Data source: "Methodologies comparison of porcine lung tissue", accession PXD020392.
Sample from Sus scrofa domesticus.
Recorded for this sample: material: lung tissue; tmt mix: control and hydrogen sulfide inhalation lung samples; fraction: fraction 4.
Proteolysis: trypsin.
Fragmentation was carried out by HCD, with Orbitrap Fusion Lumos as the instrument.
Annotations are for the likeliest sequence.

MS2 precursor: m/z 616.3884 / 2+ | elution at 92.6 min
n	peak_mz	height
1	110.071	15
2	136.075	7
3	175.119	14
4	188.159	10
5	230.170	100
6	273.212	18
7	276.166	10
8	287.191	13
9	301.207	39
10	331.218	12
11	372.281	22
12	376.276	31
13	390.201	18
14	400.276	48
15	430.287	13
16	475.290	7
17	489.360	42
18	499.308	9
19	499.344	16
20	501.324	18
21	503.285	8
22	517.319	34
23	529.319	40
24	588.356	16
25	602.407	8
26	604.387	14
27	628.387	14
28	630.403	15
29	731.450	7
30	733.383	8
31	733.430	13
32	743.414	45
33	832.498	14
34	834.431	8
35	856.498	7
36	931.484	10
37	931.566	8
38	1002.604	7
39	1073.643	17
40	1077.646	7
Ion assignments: 230.170 [tag ion] | 273.212 [a1] | 301.207 [b1] | 372.281 [a2] | 376.276 [y1] | 400.276 [b2] | 489.360 [y2] | 499.344 [b3] | 604.387 [y3] | 628.387 [b4] | 733.430 [y4] | 743.414 [b5] | 832.498 [y5] | 856.498 [b6] | 931.566 [y6]
Peptide candidates:
* (+229.16)-AVVEDLK(+229.16) (0.99)
Chemical formula: C50[13C]8H100N10[15N]2O16 | Share of listed intensity explained: 56% | Bond coverage: 6 of 6 | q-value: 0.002 | Measured neutral mass: 1230.762 Da